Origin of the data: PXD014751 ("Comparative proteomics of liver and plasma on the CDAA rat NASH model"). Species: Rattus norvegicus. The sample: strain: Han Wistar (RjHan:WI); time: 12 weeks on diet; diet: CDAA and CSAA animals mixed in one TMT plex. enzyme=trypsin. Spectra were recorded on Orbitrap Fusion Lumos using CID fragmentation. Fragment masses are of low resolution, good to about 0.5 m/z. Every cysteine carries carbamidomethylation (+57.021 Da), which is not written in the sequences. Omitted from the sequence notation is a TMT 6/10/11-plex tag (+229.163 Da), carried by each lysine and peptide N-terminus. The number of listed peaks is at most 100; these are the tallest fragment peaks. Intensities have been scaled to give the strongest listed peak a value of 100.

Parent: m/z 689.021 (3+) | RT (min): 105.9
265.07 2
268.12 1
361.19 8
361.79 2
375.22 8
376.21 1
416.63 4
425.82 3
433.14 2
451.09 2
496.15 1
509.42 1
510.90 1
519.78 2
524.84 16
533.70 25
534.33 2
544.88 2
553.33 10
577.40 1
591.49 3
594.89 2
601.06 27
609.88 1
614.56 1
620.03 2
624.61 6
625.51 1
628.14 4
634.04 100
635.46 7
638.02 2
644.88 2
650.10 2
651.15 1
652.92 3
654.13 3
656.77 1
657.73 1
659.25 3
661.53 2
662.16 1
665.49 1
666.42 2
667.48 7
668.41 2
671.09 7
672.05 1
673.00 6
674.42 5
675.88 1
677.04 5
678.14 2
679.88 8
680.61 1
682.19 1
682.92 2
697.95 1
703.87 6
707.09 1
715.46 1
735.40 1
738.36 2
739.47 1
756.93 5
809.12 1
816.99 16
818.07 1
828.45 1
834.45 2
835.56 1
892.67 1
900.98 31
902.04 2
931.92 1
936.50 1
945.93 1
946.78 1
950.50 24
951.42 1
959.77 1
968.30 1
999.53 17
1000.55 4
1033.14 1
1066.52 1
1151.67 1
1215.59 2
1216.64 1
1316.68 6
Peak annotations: y4 at 433.14; y9 at 999.53; y12 at 1316.68; y14 2+ at 756.93; b3 at 553.33; b5 2+ at 375.22; b6 2+ at 425.82; b8 2+ at 533.70; b11 2+ at 703.87; b13 2+ at 816.99; b15 2+ at 900.98; b15 3+ at 601.06; b16 2+ at 950.50; b16 3+ at 634.04; b8-H2O 2+ at 524.84; y9 13C at 1000.55
Call: EGHPVTSEPSRPEPAVF
ID confidence: 99%
Formula: C89[13C]4H142N23[15N]O29; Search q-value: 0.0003; Protein match: Thiosulfate sulfurtransferase (Tst, P24329); Protein positions: 137-153; Measured neutral mass: 2064.041 Da; Residues whose order the peaks leave open: E1-H3, P4-V5, S7-E8, P9-R11, P12-E13, P14-A15